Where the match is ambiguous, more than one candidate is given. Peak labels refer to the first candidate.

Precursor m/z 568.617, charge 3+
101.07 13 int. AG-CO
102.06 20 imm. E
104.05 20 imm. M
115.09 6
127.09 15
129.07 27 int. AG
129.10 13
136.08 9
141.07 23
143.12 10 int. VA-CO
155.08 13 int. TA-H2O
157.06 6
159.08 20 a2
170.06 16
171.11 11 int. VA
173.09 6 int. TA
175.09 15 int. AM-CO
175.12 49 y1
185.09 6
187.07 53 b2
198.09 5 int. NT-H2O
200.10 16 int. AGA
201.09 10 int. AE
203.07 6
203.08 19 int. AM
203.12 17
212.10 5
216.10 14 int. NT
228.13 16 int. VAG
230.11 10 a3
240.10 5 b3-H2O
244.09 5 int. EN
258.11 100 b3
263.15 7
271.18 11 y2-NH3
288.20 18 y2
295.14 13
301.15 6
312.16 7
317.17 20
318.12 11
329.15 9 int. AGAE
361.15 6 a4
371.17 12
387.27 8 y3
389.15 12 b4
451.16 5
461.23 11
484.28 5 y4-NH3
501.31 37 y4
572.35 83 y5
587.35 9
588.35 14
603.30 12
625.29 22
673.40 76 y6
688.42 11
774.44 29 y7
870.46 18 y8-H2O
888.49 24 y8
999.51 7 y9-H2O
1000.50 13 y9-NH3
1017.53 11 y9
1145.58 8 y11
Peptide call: ADAMVAGAENTTANVLR (secure, 99%)
Theoretical neutral mass: 1702.8308 Da
Protein: Phosphate acetyltransferase (HMPREF9195_00377, A0AA87NUD3)
Protein positions: 119-135
Neutral mass: 1702.829 Da
Order not fixed by the main ion series: A1-D2, V5-A6, G7-A8

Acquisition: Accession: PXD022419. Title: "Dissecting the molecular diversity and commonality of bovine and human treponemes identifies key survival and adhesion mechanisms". Cell pellets lysed in SDS/DTT with heating and sonication, FASP digestion with trypsin, desalted; nanoLC on a 50 cm C18 column with a 90 min gradient; Q Exactive data-dependent top-10 HCD. The sample: material: cell pellet. The proteins underwent trypsin digestion. Instrument = Q Exactive.